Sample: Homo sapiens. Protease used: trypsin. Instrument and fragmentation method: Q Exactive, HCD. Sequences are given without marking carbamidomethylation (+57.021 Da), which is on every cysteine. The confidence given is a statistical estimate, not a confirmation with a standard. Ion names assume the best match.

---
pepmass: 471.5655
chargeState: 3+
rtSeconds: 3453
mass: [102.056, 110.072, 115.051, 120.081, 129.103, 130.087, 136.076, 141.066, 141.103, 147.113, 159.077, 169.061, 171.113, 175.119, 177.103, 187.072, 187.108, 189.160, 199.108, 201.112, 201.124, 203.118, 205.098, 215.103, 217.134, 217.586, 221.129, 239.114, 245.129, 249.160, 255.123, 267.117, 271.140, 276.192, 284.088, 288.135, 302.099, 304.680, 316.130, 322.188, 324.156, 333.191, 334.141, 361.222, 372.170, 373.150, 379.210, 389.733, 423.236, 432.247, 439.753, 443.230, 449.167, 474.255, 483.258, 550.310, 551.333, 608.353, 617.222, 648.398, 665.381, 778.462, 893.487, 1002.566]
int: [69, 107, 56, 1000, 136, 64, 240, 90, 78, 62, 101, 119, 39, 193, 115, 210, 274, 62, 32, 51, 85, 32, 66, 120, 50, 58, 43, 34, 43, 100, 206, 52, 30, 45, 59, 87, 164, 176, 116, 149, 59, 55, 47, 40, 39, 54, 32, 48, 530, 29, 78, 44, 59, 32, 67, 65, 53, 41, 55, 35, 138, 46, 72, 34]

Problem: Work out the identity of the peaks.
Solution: 175.12 = y1 +R; 322.19 = y2 +F; 423.24 = y3 +T; 665.38 = y4 +K[GG]; 333.19 = y4²⁺; 778.46 = y5 +L; 389.73 = y5²⁺; 893.49 = y6 +D; 187.07 = b2 +EG; 334.14 = b3 +F; 203.12 = y3-H2O²⁺; 169.06 = b2-H2O; 316.13 = b3-H2O; 373.15 = b4-H2O; 617.22 = b6-H2O; 102.06 = a1; 159.08 = a2; 177.10 = int GF-CO; 205.10 = int GF; 284.09 = int GED-H2O; 302.10 = int GED; 449.17 = int FGED; 120.08 = immonium F

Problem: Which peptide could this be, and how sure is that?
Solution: EGFGEDLK[GG]TFR
Reliability: 99%

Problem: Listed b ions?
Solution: b2 and b3.